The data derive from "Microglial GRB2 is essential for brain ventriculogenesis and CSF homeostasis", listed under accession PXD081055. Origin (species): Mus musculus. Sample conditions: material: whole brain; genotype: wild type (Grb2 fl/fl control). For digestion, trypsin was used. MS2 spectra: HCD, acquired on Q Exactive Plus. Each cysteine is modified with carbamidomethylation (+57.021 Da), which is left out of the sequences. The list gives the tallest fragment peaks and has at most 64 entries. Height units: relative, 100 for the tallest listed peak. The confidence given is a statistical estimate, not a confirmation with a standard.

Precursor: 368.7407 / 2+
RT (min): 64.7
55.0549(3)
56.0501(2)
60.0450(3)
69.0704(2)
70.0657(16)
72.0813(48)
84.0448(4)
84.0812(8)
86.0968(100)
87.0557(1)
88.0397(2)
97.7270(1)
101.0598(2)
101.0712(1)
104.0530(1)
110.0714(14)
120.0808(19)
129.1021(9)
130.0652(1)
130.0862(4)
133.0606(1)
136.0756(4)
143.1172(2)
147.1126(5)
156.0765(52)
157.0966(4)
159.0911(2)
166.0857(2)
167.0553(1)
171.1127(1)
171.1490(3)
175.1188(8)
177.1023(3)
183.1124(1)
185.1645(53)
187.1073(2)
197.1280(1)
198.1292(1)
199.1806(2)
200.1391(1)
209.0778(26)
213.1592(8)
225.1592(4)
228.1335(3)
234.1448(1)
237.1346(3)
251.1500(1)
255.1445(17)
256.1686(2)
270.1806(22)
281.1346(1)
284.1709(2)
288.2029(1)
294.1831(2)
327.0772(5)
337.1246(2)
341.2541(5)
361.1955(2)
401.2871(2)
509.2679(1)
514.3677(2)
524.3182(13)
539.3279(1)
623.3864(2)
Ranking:
#1 LVGVLVH [low, 60%]
#2 LVGVIVH [very low, 35%]
Measured neutral mass: 735.467 Da
Matched peaks for the first candidate:
72.0813	imm(V)
86.0968	imm(L/I)
110.0714	imm(H)
129.1021	VG-CO internal
156.0765	y1
157.0966	VG internal
185.1645	a2
213.1592	b2
237.1346	y2-H2O
255.1445	y2
270.1806	b3
524.3182	y5
623.3864	y6